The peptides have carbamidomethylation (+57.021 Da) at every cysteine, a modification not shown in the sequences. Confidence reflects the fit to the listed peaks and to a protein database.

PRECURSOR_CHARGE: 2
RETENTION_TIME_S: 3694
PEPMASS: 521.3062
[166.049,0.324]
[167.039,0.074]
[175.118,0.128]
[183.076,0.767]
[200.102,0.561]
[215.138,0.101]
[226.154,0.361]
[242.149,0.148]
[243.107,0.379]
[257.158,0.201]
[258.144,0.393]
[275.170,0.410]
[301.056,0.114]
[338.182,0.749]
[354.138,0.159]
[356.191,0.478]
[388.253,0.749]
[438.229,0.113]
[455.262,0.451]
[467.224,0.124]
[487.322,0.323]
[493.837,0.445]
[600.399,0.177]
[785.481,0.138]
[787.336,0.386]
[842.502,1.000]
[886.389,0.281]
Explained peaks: {"275.170": "y_2", "388.253": "y_3", "487.322": "y_4", "600.399": "y_5", "785.481": "y_7", "842.502": "y_8", "200.102": "b_2", "257.158": "y_2-H2O", "258.144": "y_2-NH3", "183.076": "b_2-NH3", "242.149": "internal-QL", "243.107": "internal-QGG", "356.191": "internal-GGQL"}
Peptide call: AQGGQLVLQK (0.99)
Theoretical neutral mass: 1040.5978 Da | Precursor error: +0.0 ppm | Bonds covered: 6 of 9 | Neutral mass: 1040.598 Da

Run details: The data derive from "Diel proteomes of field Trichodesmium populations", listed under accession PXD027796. The sample: organism: Trichodesmium; material: colonies of mixed morphology; setting: open ocean surface, subtropical Atlantic; extract: SDS protein extract, tryptic digest. Digestion was done with trypsin. The spectra were recorded on Q Exactive HF.